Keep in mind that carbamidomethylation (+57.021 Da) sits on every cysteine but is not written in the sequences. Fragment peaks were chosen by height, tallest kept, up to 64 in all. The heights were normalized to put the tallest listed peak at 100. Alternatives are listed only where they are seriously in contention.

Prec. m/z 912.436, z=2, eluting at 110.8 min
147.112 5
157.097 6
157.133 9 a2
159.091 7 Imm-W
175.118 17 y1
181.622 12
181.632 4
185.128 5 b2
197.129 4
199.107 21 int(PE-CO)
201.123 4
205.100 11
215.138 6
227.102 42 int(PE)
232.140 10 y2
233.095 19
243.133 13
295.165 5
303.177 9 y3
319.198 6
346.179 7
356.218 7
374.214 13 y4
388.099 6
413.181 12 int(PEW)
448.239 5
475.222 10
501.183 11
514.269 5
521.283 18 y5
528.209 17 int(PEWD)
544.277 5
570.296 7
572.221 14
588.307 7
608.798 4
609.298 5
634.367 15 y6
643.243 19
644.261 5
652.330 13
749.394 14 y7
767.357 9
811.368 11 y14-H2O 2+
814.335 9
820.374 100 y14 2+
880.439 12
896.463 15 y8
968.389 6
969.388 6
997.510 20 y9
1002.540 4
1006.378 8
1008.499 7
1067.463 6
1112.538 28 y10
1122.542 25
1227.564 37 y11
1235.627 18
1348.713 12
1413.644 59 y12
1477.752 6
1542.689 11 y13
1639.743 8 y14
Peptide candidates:
  ALPEWDDTFDIFAAGR [firm, 99%]
Modifications: none; Matched intensity: 59%; Cleavages seen: 14 of 15; Measured neutral mass: 1822.857 Da

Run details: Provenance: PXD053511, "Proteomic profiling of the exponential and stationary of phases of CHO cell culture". The specimen is from Cricetulus griseus. The sample: strain: CHO-K1GS (non-antibody producing); material: cell pellet; medium: CD FortiCHO with 4 mM L-glutamine; treatment: cycloheximide before harvest; dose: 100 µg/ml for 5 min; time: 96 h (exponential phase). Cleaved with trypsin. Acquisition details: instrument Orbitrap Eclipse, fragmentation HCD.